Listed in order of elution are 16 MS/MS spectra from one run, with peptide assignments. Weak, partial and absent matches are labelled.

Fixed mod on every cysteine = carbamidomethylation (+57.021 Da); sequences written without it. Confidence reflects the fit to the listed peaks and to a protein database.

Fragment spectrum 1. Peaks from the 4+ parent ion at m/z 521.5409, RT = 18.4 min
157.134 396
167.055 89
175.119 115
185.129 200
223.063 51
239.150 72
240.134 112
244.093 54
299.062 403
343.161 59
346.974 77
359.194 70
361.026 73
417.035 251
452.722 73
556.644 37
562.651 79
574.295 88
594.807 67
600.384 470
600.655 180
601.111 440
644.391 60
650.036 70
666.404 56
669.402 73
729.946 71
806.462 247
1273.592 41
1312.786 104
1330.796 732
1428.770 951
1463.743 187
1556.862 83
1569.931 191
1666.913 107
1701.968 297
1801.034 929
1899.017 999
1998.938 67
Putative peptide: ALVDQKPSVIKHS[Phospho]PTVKR
Probability: 0.90
Competing matches: none in contention
Explained peaks:
mz,ion
157.13,a2
175.12,y1
185.13,b2
244.09,DQ internal
343.16,VDQ internal
452.72,y7^2
600.38,y5
600.66,y15^3
669.40,y6-H3PO4
729.95,y13-H3PO4^2
806.46,y7-H3PO4
1330.80,y12-H3PO4
1428.77,y12
1556.86,y13
1666.91,y14-H2O
1701.97,y15-H3PO4
1801.03,y16-H3PO4
1899.02,y16

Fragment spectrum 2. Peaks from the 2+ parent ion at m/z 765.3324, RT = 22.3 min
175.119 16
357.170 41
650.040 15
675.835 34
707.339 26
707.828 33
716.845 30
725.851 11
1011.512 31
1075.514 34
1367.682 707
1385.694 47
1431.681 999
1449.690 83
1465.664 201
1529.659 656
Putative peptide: RMS[Phospho]GGPVPSASM[Oxidation]TR
Probability: 0.55
Competing matches: none in contention
Explained peaks:
mz,ion
175.12,y1
357.17,b3-H3PO4
1075.51,y11
1529.66,p

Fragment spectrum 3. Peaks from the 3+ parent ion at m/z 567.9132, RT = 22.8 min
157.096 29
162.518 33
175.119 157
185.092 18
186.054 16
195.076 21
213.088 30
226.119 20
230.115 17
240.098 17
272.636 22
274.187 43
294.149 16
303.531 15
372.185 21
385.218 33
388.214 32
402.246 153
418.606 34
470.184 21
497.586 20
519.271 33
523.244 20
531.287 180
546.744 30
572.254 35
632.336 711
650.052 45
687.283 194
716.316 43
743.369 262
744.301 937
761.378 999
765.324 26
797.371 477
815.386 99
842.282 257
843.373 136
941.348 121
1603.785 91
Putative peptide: RCVSS[Phospho]DGVETEQVR
Probability: 0.55
Competing matches: RCVS[Phospho]SDGVETEQVR (confidence 0.40)
The peaks do not settle the modification site.
Explained peaks under the best match:
mz,ion
157.10,GV internal
175.12,y1
274.19,y2
372.19,y6-H2O^2
385.22,y3-NH3
388.21,a3
402.25,y3
531.29,y4
572.25,b5-H3PO4
632.34,y5
687.28,b6-H3PO4
743.37,y6-H2O
744.30,b7-H3PO4
761.38,y6
842.28,b7
843.37,b8-H3PO4
941.35,b8

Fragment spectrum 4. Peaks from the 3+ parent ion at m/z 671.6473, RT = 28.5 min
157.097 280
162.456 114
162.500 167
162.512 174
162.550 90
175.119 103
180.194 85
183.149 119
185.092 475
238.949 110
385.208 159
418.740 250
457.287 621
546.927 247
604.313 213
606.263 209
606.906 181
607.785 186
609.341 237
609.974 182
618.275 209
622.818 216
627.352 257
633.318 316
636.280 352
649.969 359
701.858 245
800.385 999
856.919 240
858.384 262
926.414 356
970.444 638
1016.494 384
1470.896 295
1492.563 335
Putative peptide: SPLSETQGGSVSSATS[Phospho]PGRK
Probability: 0.80
Competing matches: SPLSETQGGSVSSAT[Phospho]SPGRK (confidence 0.05)
The peaks do not settle the modification site.
Explained peaks under the best match:
mz,ion
157.10,a2
185.09,b2
385.21,b4
457.29,y4
627.35,y6-H3PO4
800.39,b8
858.38,y17^2
926.41,b10-H2O
970.44,y9

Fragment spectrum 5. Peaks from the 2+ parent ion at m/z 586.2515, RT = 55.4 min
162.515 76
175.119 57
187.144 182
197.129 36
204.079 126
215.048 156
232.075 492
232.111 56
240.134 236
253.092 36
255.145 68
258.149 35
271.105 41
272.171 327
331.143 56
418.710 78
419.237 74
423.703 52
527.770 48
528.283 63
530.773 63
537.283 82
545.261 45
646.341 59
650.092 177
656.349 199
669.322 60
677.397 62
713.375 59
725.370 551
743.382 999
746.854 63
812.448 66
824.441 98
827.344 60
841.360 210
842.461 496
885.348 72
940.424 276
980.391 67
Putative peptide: ACVSS[Phospho]PAFPR
Probability: 0.98
Competing matches: none in contention
Explained peaks:
mz,ion
175.12,y1
204.08,a2
232.08,b2
255.15,y2-NH3
272.17,y2
331.14,b3
419.24,y3
656.35,y6-H3PO4
743.38,y7-H3PO4
841.36,y7
940.42,y8

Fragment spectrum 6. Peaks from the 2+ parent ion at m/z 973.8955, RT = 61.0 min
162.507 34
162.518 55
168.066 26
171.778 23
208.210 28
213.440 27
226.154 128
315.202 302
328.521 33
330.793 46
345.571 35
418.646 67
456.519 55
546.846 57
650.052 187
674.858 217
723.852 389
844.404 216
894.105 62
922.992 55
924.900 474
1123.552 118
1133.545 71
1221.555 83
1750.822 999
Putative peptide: S[Phospho]MSDPKPLS[Phospho]PTSEDPAK
Probability: 0.80
Competing matches: SMS[Phospho]DPKPLS[Phospho]PTSEDPAK (confidence 0.10)
The peaks do not settle the modification site.
Explained peaks under the best match:
mz,ion
226.15,PK internal
315.20,y3
674.86,y13-H3PO4^2
723.85,y13^2
844.40,y8
924.90,p-H3PO4^2
1123.55,y11-H3PO4
1221.56,y11

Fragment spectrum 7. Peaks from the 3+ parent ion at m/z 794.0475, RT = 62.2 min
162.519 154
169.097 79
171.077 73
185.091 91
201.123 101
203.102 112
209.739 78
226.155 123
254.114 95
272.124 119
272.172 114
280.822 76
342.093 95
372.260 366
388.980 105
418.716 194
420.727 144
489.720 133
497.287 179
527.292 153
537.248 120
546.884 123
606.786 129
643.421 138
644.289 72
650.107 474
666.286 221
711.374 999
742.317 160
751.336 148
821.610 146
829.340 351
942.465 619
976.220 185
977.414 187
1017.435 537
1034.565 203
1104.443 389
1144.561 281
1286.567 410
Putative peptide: HQS[Phospho]PPPAISLQTTGSSPSPSAPR
Probability: 0.55
Competing matches: none in contention
Explained peaks:
mz,ion
254.11,SSP-H2O internal
272.12,SSP internal
272.17,y2
527.29,y5
711.37,y7
942.47,y10
977.41,b9-H2O
1144.56,y12

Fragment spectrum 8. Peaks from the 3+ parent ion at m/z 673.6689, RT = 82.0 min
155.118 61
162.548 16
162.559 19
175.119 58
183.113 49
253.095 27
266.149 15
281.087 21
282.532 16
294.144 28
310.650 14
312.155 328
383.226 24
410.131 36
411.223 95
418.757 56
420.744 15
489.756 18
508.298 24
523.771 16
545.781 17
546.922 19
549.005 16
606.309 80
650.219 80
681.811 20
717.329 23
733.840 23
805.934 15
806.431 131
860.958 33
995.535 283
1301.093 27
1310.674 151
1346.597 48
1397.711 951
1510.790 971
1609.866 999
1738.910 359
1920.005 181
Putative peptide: S[Phospho]LEVLSVTDQGSPTPPRR
Probability: 0.90
Competing matches: none in contention
Explained peaks:
mz,ion
175.12,y1
183.11,b2-H3PO4
253.10,a2
281.09,b2
312.16,b3-H3PO4
410.13,b3
411.22,b4-H3PO4
489.76,y9-NH3^2
508.30,y4-NH3
606.31,y11^2
860.96,y16-H2O^2
995.54,y9
1310.67,y12
1397.71,y13
1510.79,y14
1609.87,y15
1738.91,y16

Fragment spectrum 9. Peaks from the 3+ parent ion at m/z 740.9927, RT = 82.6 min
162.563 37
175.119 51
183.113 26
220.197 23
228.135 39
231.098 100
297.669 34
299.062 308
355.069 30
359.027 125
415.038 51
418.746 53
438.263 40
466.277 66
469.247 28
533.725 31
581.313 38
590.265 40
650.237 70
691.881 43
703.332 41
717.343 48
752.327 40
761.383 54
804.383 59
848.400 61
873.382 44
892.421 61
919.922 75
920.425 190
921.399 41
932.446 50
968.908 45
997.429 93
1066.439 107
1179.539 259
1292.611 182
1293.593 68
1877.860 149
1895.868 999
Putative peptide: GGLGGSSSDILLS[Phospho]GDDEDYKR
Probability: 0.99
Competing matches: none in contention
Explained peaks:
mz,ion
175.12,y1
228.14,b3
466.28,y3
533.73,y9-H3PO4^2
581.31,y4
590.27,y10-H3PO4^2
752.33,y12^2
804.38,y14-H3PO4^2
919.92,y17-H3PO4^2
968.91,y17^2
997.43,y8
1066.44,y9-H3PO4
1179.54,y10-H3PO4
1292.61,y11-H3PO4
1895.87,y18-H3PO4

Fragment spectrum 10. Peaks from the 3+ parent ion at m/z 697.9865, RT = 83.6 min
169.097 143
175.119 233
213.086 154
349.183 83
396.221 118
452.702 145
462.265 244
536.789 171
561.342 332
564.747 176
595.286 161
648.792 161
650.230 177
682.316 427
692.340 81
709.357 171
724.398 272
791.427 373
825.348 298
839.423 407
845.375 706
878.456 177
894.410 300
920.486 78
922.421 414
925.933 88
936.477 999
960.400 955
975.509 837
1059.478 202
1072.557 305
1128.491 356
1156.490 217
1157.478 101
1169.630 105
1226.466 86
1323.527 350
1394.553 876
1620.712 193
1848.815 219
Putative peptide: S[Phospho]M[Oxidation]SPHSISPPPSPEIFASK
Probability: 0.65
Competing matches: SM[Oxidation]SPHSIS[Phospho]PPPSPEIFASK (confidence 0.15); SM[Oxidation]S[Phospho]PHSISPPPSPEIFASK (confidence 0.10)
The peaks do not settle the modification site.
Explained peaks under the best match:
mz,ion
396.22,y7^2
536.79,y10^2
791.43,y7
825.35,b8-H3PO4
878.46,y8
922.42,b9-H3PO4
975.51,y9
1072.56,y10
1169.63,y11

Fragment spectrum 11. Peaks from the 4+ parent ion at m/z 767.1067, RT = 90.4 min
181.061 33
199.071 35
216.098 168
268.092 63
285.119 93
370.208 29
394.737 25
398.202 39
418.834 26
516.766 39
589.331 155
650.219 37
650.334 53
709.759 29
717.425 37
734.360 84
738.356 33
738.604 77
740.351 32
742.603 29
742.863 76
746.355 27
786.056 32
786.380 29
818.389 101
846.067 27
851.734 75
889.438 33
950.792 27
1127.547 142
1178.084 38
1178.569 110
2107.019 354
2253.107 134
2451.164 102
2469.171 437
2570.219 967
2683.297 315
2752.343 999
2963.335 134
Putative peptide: SQS[Phospho]LTNTFSETLRGNTTDDEAKAETIR
Probability: 0.75
Competing matches: SQSLT[Phospho]NTFSETLRGNTTDDEAKAETIR (confidence 0.10)
The peaks do not settle the modification site.
Explained peaks under the best match:
mz,ion
199.07,b2-NH3
216.10,b2
285.12,b3-H3PO4
394.74,y7^2
398.20,b4-H3PO4
516.77,y9^2
589.33,y5
717.43,y6
742.60,p-H3PO4^4
950.79,y25^3
1127.55,y20^2
1178.08,y21^2
2107.02,y19
2451.16,y22-H2O
2469.17,y22
2570.22,y23
2683.30,y24
2752.34,y25-H3PO4

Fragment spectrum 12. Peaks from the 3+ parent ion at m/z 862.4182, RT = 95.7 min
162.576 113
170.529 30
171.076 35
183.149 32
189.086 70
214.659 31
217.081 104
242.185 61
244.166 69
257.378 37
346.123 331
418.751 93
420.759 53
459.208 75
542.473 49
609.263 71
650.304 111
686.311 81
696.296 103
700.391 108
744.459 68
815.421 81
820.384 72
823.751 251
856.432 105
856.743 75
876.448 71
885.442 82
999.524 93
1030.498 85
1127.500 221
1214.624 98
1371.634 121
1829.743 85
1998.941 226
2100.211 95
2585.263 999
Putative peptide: SEELKLGLETNPFTDSKSPTS[Phospho]PK
Probability: 0.85
Competing matches: SEELKLGLETNPFTDSKSPT[Phospho]SPK (confidence 0.10); SEELKLGLETNPFTDSKS[Phospho]PTSPK (confidence 0.05)
The peaks do not settle the modification site.
Explained peaks under the best match:
mz,ion
189.09,a2
217.08,b2
242.19,LK internal
244.17,y2
346.12,b3
459.21,b4
609.26,y5
686.31,y12^2
696.30,y6
700.39,b6
856.74,p-NH3^3
1127.50,y10
1214.62,b11
1998.94,y18

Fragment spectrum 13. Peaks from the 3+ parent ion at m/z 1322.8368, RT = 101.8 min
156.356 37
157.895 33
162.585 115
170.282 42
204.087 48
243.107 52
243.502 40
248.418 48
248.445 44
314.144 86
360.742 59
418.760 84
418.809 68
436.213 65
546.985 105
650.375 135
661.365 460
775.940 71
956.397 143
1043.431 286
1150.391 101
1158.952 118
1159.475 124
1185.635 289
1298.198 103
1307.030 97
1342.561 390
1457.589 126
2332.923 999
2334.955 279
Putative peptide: NQAYS[Phospho]TEWSDDEQPAGYSGNETNGGANSFEEDSSSR
Probability: 0.20
Competing matches: NQAYSTEWS[Phospho]DDEQPAGYSGNETNGGANSFEEDSSSR (confidence 0.15); NQAYST[Phospho]EWSDDEQPAGYSGNETNGGANSFEEDSSSR (confidence 0.10); NQAY[Phospho]STEWSDDEQPAGYSGNETNGGANSFEEDSSSR (confidence 0.05)
The peaks do not settle the modification site.
Explained peaks under the best match:
mz,ion
243.11,b2
314.14,b3
436.21,y4
956.40,y8
1043.43,y9
1342.56,y13
2332.92,y23

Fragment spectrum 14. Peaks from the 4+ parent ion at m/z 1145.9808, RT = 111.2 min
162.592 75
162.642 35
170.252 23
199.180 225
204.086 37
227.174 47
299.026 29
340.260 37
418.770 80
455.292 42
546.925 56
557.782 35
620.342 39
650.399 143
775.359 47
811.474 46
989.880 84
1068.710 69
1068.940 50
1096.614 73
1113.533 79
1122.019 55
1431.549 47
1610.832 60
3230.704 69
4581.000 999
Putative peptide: LILDVEKSPTPLMANDS[Phospho]TETS[Phospho]EAGEEEEEQEEDNDNKER
Probability: 0.15
Competing matches: LILDVEKSPTPLMANDST[Phospho]ETS[Phospho]EAGEEEEEQEEDNDNKER (confidence 0.05); LILDVEKSPTPLMANDS[Phospho]TET[Phospho]SEAGEEEEEQEEDNDNKER (confidence 0.05); LILDVEKSPTPLMANDSTET[Phospho]S[Phospho]EAGEEEEEQEEDNDNKER (confidence 0.05)
The peaks do not settle the modification site.
Explained peaks under the best match:
mz,ion
199.18,a2
227.17,b2
340.26,b3
455.29,b4
775.36,y6
811.47,b7
989.88,y16^2
1096.61,b10

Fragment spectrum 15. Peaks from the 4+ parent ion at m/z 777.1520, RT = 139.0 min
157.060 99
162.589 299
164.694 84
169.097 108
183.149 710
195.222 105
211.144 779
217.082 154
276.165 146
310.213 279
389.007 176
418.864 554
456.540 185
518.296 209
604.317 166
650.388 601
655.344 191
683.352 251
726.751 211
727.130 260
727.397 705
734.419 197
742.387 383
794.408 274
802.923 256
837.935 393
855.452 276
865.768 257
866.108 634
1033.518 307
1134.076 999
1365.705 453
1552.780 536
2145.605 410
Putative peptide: NSPLVSELSLYDIAHTPGVAADLSHIETR
Probability: 0.90
Competing matches: none in contention
Explained peaks:
mz,ion
276.17,y2
310.21,PLV internal
518.30,y4
655.34,y5
683.35,y13^2
742.39,y6
837.94,y16^2
855.45,y7
865.77,y24^3
866.11,y24^3+i
1033.52,y19^2
1365.71,y13

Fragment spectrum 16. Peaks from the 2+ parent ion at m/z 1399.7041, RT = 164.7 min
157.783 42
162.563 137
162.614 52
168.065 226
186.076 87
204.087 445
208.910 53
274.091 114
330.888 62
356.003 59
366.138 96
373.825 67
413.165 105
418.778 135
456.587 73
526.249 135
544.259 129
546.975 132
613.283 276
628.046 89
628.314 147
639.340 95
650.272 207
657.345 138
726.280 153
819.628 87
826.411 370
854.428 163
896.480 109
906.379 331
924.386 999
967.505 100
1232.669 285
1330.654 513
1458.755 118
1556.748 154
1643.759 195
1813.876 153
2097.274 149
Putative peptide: ETEALLQSIGISPEPPLVPTPMS[Phospho]PSK
Probability: 0.65
Competing matches: ETEALLQSIGISPEPPLVPTPMSPS[Phospho]K (confidence 0.25)
The peaks do not settle the modification site.
Explained peaks under the best match:
mz,ion
413.17,b4-H2O
526.25,b5-H2O
544.26,b5
628.31,y6-H3PO4
639.34,b6-H2O
657.35,b6
726.28,y6
826.41,y8-H3PO4
854.43,b8-H2O
906.38,y8-H2O
924.39,y8
967.51,b9-H2O
1232.67,y12-H3PO4
1330.65,y12
1458.76,y14-H3PO4
1556.75,y14
1643.76,y15
1813.88,y17

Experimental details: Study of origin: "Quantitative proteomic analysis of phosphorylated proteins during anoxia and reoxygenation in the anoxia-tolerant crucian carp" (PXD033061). Species sampled: Carassius carassius. Recorded for this sample: material: brain; extract: phosphopeptides (TiO2 enrichment). Digestion protease: trypsin. Data were collected on Q Exactive.